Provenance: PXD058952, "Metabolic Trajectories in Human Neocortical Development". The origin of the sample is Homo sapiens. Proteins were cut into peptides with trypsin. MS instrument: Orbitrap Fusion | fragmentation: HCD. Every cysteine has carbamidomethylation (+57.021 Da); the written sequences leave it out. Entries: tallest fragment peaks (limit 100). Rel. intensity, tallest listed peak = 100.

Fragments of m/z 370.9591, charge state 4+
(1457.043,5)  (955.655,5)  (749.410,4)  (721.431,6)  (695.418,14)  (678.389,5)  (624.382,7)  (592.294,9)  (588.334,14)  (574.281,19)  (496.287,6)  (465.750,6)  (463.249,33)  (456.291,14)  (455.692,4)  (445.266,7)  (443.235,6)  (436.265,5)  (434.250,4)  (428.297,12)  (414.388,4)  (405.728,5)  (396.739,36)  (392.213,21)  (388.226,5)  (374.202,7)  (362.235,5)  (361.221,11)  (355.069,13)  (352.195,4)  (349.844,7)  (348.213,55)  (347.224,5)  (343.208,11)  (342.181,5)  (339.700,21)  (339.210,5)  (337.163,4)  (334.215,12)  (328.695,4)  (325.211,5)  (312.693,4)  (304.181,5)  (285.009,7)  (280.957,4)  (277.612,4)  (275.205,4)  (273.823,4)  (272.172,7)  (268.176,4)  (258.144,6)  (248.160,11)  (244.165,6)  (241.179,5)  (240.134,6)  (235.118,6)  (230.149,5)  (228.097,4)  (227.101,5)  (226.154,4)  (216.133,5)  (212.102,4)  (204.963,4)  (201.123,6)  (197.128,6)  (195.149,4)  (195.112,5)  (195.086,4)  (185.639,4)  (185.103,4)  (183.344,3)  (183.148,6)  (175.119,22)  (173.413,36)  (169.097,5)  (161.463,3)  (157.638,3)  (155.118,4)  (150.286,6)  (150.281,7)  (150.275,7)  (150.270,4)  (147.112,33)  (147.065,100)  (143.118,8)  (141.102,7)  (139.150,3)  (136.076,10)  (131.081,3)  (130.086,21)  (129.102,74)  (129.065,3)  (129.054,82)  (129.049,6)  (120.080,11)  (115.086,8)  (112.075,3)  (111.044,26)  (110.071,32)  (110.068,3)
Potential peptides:
1. KRPLEAPPEAGSTK: 99%
Mods: none
Elemental formula: C64H109N19O21
Error: +1.9 ppm
Explained intensity: 36%
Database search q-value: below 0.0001
Taxon: Homo sapiens
Measured neutral mass: 1479.807 Da
Fragment matches: 147.112 is y1, 248.160 is y2, 392.213 is y4, 463.249 is y5, 592.294 is y6, 624.382 is b5, 312.693 is b5++, 695.418 is b6, 348.213 is b6++, 396.739 is b7++, 445.266 is b8++, 129.102 is y1-H2O, 130.086 is y1-NH3, 230.149 is y2-H2O, 374.202 is y4-H2O, 574.281 is y6-H2O, 268.176 is b2-NH3, 304.181 is b5-NH3++, 678.389 is b6-NH3, 339.210 is b6-H2O++, 339.700 is b6-NH3++, 388.226 is b7-NH3++, 496.287 is int RPLE